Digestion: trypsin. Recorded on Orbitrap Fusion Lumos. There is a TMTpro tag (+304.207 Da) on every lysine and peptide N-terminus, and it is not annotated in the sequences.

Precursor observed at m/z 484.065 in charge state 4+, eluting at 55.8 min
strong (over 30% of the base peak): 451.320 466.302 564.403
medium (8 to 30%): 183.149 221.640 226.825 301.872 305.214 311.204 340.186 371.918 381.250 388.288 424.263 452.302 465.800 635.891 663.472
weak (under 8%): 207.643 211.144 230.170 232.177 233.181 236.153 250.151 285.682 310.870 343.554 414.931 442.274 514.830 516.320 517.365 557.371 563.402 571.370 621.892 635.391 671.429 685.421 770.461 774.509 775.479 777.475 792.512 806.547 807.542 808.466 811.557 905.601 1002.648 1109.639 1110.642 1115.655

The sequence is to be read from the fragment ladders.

The precursor ion at m/z 484.065 carries charge 4+, so its neutral mass is 1932.231 Da.

Series: y; read from: C-terminus; start: water plus a proton (19.018):
y1 451.320: +432.302 = K(+304.21)
y2 564.403: +113.083 = L/I
y3 663.472: +99.069 = V
y4 792.512: +129.040 = E
y5 905.601: +113.089 = L/I
y6 1002.648: +97.047 = P
Subtract the last y ion from the whole peptide (MH+): 930.59 = a gap (residues unknown)

These steps get as far as (930.59 Da)PLEVLK, leaving the gaps open. I and L are not distinguished.

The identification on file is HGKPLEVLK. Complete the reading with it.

(+304.21)-HGK(+304.21) accounts for the 930.59 gap (calc. 930.590).
Whole peptide: calculated 1932.234 Da, measured 1932.231.

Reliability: 0.99
Assigned peaks: 466.302 b3^2+, 451.320 y1, 564.403 y2, 311.204 b3^3+, 635.891 b6^2+, 424.263 b6^3+, 381.250 b5^3+, 340.186 int. PLE, 305.214 cleaved tag, 183.149 int. PL-CO, 221.640 b1^2+, 663.472 y3, 343.554 b4^3+, 571.370 b5^2+, 250.151 b2^2+, 211.144 int. PL, 442.274 b1, 792.512 y4, 774.509 y4-H2O, 685.421 b7^2+, 905.601 y5, 514.830 b4^2+, 1002.648 y6